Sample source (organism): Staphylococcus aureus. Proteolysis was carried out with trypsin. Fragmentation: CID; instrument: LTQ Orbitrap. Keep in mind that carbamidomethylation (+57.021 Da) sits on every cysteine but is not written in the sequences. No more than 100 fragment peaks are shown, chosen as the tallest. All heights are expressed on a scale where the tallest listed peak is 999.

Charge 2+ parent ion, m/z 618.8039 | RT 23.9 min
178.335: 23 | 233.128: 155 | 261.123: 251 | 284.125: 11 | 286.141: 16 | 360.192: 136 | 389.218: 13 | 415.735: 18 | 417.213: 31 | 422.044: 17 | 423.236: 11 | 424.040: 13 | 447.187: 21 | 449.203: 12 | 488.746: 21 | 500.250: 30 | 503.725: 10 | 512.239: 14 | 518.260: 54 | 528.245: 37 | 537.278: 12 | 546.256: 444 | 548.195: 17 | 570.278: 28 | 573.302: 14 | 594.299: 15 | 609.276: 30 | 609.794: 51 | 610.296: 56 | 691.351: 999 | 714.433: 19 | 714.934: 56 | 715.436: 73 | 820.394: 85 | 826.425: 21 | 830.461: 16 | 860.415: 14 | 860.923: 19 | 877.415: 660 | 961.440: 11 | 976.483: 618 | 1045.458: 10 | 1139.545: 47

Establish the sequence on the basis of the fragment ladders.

The neutral mass is 1235.593 Da for the 2+ precursor at m/z 618.8039.

y ladder as read from the C-terminus, with water plus a proton (19.018) as the base:
y? 423.236: +404.218 = a stretch that the mass alone does not identify
y? 537.278: +114.042 = N
y? 594.299: +57.021 = G
y? 691.351: +97.052 = P
y? 820.394: +129.043 = E
y? 877.415: +57.021 = G
y? 976.483: +99.068 = V
y? 1139.545: +163.062 = Y
Whole peptide (MH+) minus the last y ion: 97.06 = P

From the N-terminus, the b series, with one proton (1.007) as its origin:
b2 261.123: +260.116 = a gap (could be L/I + M(+15.99), or P + Y, in either order)
b3 360.192: +99.069 = V
b4 417.213: +57.021 = G
b5 546.256: +129.043 = E
b? 961.440: +415.184 = a stretch that the mass alone does not identify
Last b -> MH+ - H2O (whole peptide): 257.15 = a gap (could be E + K, or R + T, in either order)

From b 961.440, y 423.236 and the neutral mass: 147.07 = F

Sequence with mass gaps: PYVGEPGNF(257.15 Da).

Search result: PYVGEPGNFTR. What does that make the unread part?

- TR: calculated 257.149, observed 257.15
The peptide's calculated mass is 1235.593 Da.

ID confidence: 99%
Annotation: 423.236 y3 | 537.278 y4 | 594.299 y5 | 691.351 y6 | 820.394 y7 | 877.415 y8 | 976.483 y9 | 488.746 y9^2 | 1139.545 y10 | 570.278 y10^2 | 261.123 b2 | 360.192 b3 | 417.213 b4 | 546.256 b5 | 961.440 b9 | 528.245 b5-18 | 1045.458 b10-17 | 233.128 a2 | 389.218 a4 | 518.260 a5 | 609.794 parent-18^2 | 610.296 parent-17^2 | 284.125 GEP internal | 286.141 VGE internal | 449.203 YVGE internal